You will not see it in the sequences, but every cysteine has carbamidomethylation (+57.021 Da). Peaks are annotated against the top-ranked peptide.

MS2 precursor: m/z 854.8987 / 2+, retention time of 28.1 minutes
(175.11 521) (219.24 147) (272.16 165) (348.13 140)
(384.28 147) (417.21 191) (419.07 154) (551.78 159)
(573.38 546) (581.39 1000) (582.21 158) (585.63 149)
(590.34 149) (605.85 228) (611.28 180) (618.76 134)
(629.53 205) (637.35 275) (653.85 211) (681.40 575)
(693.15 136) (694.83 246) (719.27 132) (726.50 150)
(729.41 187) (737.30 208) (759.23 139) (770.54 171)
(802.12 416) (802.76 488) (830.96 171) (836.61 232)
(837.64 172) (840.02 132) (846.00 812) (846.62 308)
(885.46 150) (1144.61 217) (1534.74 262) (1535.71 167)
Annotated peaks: y1 +R = 175.11 | y3 +LE = 417.21 | y4 +R = 573.38 | y6 +AD = 759.23 | y12 2+ = 581.39 | y14 2+ +AE = 681.40 | b2 +AF = 219.24 | b3 +E = 348.13 | b4 +A = 419.07 | b8 = 719.27 | b16 = 1534.74 | y8-H2O = 885.46 | y12-NH3 = 1144.61 | prec-H2O 2+ = 846.00 | b16 isotope = 1535.71
Suggested sequence: AFEAEGGGSSGADRLER
P(correct): 99%
Monoisotopic mass: 1707.7812 Da
Precursor error: +0.9 ppm
Explained intensity: 50%
Precursor neutral mass: 1707.783 Da

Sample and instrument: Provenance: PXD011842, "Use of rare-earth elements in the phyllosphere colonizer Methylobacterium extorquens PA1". Species: Methylorubrum extorquens PA1. Experimental condition: strain: PA1; material: bacterial cells. The proteins had been digested by trypsin. Acquired on Orbitrap Fusion with HCD. Fragment tolerance: 0.5 m/z.